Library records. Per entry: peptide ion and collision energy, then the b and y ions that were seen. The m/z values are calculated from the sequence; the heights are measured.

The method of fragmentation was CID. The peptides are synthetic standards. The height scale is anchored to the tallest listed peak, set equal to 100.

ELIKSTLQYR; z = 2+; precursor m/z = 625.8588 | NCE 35
{1121.668, 0.2} <y9>
{1076.599, 1.1} <b9>
{1008.584, 7.5} <y8>
{913.535, 1.5} <b8>
{895.500, 37.3} <y7>
{785.477, 1.4} <b7>
{767.405, 100.0} <y6>
{680.373, 22.1} <y5>
{672.393, 1.1} <b6>
{579.325, 9.7} <y4>
{571.345, 3.8} <b5>
{561.338, 7.9} <y9++>
{538.803, 0.5} <b9++>
{504.795, 22.8} <y8++>
{484.313, 1.6} <b4>
{466.241, 8.3} <y3>
{457.271, 0.1} <b8++>
{448.253, 19.5} <y7++>
{393.242, 0.1} <b7++>
{384.206, 0.2} <y6++>
{356.218, 3.1} <b3>
{338.182, 6.0} <y2>
{286.176, 0.1} <b5++>
{243.134, 10.2} <b2>
{175.119, 0.2} <y1>

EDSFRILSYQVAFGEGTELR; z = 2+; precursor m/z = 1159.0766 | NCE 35
{1986.044, 2.9} <y17>
{1900.908, 6.1} <b17>
{1799.860, 6.8} <b16>
{1742.838, 55.0} <b15>
{1682.875, 38.6} <y15>
{1613.796, 10.4} <b14>
{1569.791, 50.4} <y14>
{1556.774, 30.6} <b13>
{1456.707, 54.7} <y13>
{1409.706, 23.6} <b12>
{1369.675, 47.9} <y12>
{1338.669, 25.5} <b11>
{1239.600, 18.2} <b10>
{1206.611, 24.1} <y11>
{1111.542, 28.6} <b9>
{1078.553, 37.4} <y10>
{993.526, 29.0} <y17++>
{979.484, 54.2} <y9>
{950.957, 7.0} <b17++>
{948.479, 19.5} <b8>
{919.992, 12.7} <y16++>
{908.447, 60.4} <y8>
{900.434, 6.3} <b16++>
{861.446, 15.8} <b7>
{807.402, 4.8} <b14++>
{785.399, 4.3} <y14++>
{761.379, 36.7} <y7>
{748.362, 15.0} <b6>
{705.357, 7.7} <b12++>
{704.357, 15.4} <y6>
{685.341, 9.5} <y12++>
{635.278, 18.9} <b5>
{620.304, 3.2} <b10++>
{575.315, 100.0} <y5>
{518.293, 4.8} <y4>
{479.177, 3.5} <b4>
{417.246, 5.6} <y3>
{332.109, 1.1} <b3>

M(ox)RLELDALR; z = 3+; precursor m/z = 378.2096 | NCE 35
{845.419, 0.6} <b7>
{829.478, 0.1} <y7>
{774.381, 2.0} <b6>
{716.394, 0.4} <y6>
{659.354, 10.9} <b5>
{587.351, 17.0} <y5>
{546.270, 69.1} <b4>
{493.293, 2.6} <y8++>
{479.755, 1.8} <b8++>
{474.267, 100.0} <y4>
{423.213, 19.2} <b7++>
{417.228, 6.5} <b3>
{415.243, 2.7} <y7++>
{387.694, 59.6} <b6++>
{359.240, 46.5} <y3>
{304.144, 3.5} <b2>
{288.203, 30.8} <y2>
{237.637, 0.6} <y4++>
{180.124, 2.4} <y3++>
{175.119, 7.1} <y1>
{152.576, 0.2} <b2++>
{144.605, 0.2} <y2++>

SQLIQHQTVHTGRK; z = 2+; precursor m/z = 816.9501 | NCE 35
{1417.802, 7.3} <y12>
{1330.686, 1.9} <b12>
{1304.718, 3.9} <y11>
{1273.665, 8.0} <b11>
{1191.634, 49.9} <y10>
{1172.617, 29.4} <b10>
{1063.576, 100.0} <y9>
{1035.558, 35.9} <b9>
{936.490, 22.4} <b8>
{926.517, 63.7} <y8>
{835.442, 29.0} <b7>
{798.458, 93.2} <y7>
{773.434, 3.6} <y13++>
{743.897, 68.6} <b13++>
{709.405, 34.9} <y12++>
{707.383, 23.4} <b6>
{697.410, 25.3} <y6>
{652.863, 23.7} <y11++>
{637.336, 1.4} <b11++>
{598.342, 77.4} <y5>
{596.321, 6.5} <y10++>
{570.325, 5.5} <b5>
{532.291, 5.3} <y9++>
{518.283, 0.3} <b9++>
{461.283, 26.2} <y4>
{442.266, 9.6} <b4>
{360.235, 14.9} <y3>
{329.182, 37.1} <b3>
{303.214, 0.4} <y2>

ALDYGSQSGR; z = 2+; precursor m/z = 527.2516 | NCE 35
{982.459, 0.1} <y9>
{879.384, 2.0} <b9>
{869.375, 100.0} <y8>
{822.363, 7.3} <b8>
{754.348, 54.8} <y7>
{735.331, 12.7} <b7>
{607.272, 8.3} <b6>
{591.284, 91.1} <y6>
{534.263, 14.9} <y5>
{520.240, 13.9} <b5>
{491.733, 9.6} <y9++>
{463.219, 22.5} <b4>
{447.231, 13.7} <y4>
{435.191, 57.0} <y8++>
{377.678, 1.7} <y7++>
{319.172, 23.3} <y3>
{300.155, 40.6} <b3>
{296.146, 0.1} <y6++>
{232.140, 7.6} <y2>
{185.128, 21.0} <b2>
{175.119, 1.2} <y1>

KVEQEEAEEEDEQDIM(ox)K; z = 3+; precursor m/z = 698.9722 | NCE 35
{1688.677, 0.1} <b14>
{1610.637, 0.1} <y13>
{1573.650, 0.2} <b13>
{1481.595, 0.1} <y12>
{1445.591, 1.9} <b12>
{1352.552, 0.2} <y11>
{1316.549, 3.5} <b11>
{1281.515, 0.8} <y10>
{1201.522, 8.8} <b10>
{1152.473, 6.3} <y9>
{1072.479, 19.9} <b9>
{1023.430, 17.8} <y8>
{983.907, 0.8} <y16++>
{974.902, 100.0} <b16++>
{943.437, 32.4} <b8>
{934.373, 2.4} <y15++>
{901.384, 55.6} <b15++>
{894.387, 46.1} <y7>
{869.852, 1.2} <y14++>
{844.842, 28.2} <b14++>
{814.394, 23.8} <b7>
{805.822, 3.2} <y13++>
{787.329, 33.6} <b13++>
{779.360, 30.0} <y6>
{743.357, 18.0} <b6>
{741.301, 2.8} <y12++>
{723.299, 23.4} <b12++>
{676.780, 2.6} <y11++>
{658.778, 21.2} <b11++>
{650.318, 41.3} <y5>
{641.261, 7.6} <y10++>
{614.314, 9.4} <b5>
{601.265, 22.0} <b10++>
{576.740, 6.3} <y9++>
{522.259, 51.3} <y4>
{512.219, 7.5} <y8++>
{485.272, 6.7} <b4>
{472.222, 8.1} <b8++>
{407.701, 11.1} <b7++>
{407.232, 11.1} <y3>
{390.184, 2.4} <y6++>
{372.182, 0.9} <b6++>
{357.213, 5.2} <b3>
{325.663, 1.4} <y5++>
{307.661, 0.1} <b5++>
{294.148, 18.9} <y2>
{243.140, 0.1} <b4++>
{228.171, 0.7} <b2>
{204.120, 0.1} <y3++>

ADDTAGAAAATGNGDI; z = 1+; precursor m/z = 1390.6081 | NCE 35
{1319.571, 7.2} <y15>
{1259.513, 100.0} <b15>
{1204.544, 8.0} <y14>
{1144.487, 32.6} <b14>
{1089.517, 11.2} <y13>
{1087.465, 39.1} <b13>
{988.469, 23.6} <y12>
{973.422, 16.4} <b12>
{917.432, 64.1} <y11>
{916.401, 74.4} <b11>
{860.411, 17.7} <y10>
{815.353, 82.3} <b10>
{789.374, 44.5} <y9>
{744.316, 87.9} <b9>
{718.337, 69.5} <y8>
{673.279, 33.6} <b8>
{647.299, 39.7} <y7>
{602.242, 8.0} <b7>
{576.262, 27.9} <y6>
{531.205, 1.8} <b6>
{475.215, 2.3} <y5>
{418.193, 1.7} <y4>
{403.146, 0.8} <b4>

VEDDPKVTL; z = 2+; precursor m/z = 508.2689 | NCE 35
{916.462, 5.8} <y8>
{884.436, 37.0} <b8>
{787.420, 100.0} <y7>
{783.388, 26.4} <b7>
{684.320, 3.4} <b6>
{672.393, 10.8} <y6>
{557.366, 44.9} <y5>
{556.225, 2.7} <b5>
{460.313, 6.8} <y4>
{459.172, 32.9} <b4>
{442.722, 19.2} <b8++>
{394.213, 0.8} <y7++>
{392.198, 0.2} <b7++>
{344.145, 7.9} <b3>
{332.218, 1.7} <y3>
{279.186, 0.2} <y5++>
{233.150, 14.7} <y2>
{229.118, 48.7} <b2>